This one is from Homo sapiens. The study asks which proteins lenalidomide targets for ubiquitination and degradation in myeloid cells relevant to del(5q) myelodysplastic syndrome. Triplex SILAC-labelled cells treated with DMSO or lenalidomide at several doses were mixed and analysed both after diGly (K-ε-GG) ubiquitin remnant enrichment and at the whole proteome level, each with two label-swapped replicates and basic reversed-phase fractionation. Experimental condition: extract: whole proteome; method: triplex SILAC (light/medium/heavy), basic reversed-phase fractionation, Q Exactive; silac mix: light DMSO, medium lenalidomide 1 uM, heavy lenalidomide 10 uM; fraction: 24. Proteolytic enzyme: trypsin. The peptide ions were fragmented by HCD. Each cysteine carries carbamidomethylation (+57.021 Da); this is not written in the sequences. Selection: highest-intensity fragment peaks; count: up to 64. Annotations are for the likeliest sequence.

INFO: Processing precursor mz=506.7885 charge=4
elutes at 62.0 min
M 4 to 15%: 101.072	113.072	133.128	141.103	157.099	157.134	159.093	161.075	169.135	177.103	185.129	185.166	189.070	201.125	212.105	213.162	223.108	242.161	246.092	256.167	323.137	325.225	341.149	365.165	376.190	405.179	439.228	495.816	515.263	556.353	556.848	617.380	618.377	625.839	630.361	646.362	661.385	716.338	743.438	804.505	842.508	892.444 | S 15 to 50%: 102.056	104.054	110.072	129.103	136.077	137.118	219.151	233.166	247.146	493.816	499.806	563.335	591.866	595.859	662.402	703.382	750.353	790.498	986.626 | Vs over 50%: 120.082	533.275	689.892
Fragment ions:
| m/z | ion |
|---|---|
| 120.082 | imm. F |
| 689.892 | y12++ |
| 533.275 | b5 |
| 493.816 | y8++ |
| 136.077 | imm. Y |
| 129.103 | y1-H2O |
| 595.859 | y10++ |
| 563.335 | y4 |
| 102.056 | imm. E |
| 986.626 | y8 |
| 703.382 | b7 |
| 790.498 | y6 |
| 104.054 | imm. M |
| 662.402 | y5 |
| 661.385 | y11++ |
| 157.134 | AI-CO internal |
| 405.179 | FGEA internal |
| 646.362 | b6 |
| 185.129 | AI internal |
| 246.092 | GMG internal |
| 325.225 | PVK internal |
| 161.075 | GM-CO internal |
| 189.070 | GM internal |
| 515.263 | b5-H2O |
| 223.108 | b4-NH3++ |
Candidate: KFGEAIGMGFPVKVPYRK
ID confidence: probable
Modifications: none
Matched intensity: 60%
Backbone bonds with an ion: 8 of 17
Protein's organism: Homo sapiens
Measured neutral mass: 2023.125 Da
Order taken from the database: K1-A5, G9-F10, P11-V12, P15-K18